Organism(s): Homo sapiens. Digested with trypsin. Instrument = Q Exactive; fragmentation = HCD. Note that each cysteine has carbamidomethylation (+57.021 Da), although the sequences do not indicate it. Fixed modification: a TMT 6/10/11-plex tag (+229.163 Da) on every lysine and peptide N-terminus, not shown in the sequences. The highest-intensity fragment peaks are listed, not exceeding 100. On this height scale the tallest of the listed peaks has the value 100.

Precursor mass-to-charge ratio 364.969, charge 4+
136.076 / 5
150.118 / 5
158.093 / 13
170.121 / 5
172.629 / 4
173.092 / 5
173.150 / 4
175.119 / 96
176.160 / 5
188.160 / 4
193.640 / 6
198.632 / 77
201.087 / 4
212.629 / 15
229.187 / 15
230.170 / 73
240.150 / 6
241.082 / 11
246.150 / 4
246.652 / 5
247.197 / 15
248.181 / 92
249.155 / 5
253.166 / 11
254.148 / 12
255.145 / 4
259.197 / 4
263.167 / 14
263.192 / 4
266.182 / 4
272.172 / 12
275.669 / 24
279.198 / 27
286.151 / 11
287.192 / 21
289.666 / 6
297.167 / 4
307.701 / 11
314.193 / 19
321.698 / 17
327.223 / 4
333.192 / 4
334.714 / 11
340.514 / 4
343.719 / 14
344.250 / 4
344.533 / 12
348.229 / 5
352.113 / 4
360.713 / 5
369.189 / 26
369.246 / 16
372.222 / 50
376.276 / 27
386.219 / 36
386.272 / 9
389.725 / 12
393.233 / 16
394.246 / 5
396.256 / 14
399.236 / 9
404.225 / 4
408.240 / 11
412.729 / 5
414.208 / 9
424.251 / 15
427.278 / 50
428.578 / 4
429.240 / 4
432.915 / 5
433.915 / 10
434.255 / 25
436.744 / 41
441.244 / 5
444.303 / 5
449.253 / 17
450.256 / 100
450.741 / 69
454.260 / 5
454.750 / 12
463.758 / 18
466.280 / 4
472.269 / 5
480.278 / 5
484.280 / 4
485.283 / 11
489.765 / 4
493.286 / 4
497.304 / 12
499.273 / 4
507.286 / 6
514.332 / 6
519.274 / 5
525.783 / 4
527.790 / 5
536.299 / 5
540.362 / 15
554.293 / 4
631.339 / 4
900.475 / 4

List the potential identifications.
RQQEEILRR
Certainty: 0.99
Close rivals: nothing close

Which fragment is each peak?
{"y1-NH3": 158.093, "y1": 175.119, "b1++": 193.640, "intact tag": 230.170, "b2-NH3++": 249.155, "y4++": 279.198, "y2-NH3": 314.193, "b3++": 321.698, "y5-H2O++": 334.714, "y5++": 343.719, "precursor-NH3++++": 360.713, "b4++": 386.219, "b1": 386.272, "y6-H2O++": 399.236, "y6++": 408.240, "y3-NH3": 427.278, "y3": 444.303, "b5++": 450.741, "y7-NH3++": 463.758, "y7++": 472.269, "b2-NH3": 497.304, "b6++": 507.286, "b2": 514.332, "y8-NH3++": 527.790, "y8++": 536.299, "y4-NH3": 540.362, "b5": 900.475}

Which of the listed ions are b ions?
b1, b2, b3, b4, b5 and b6.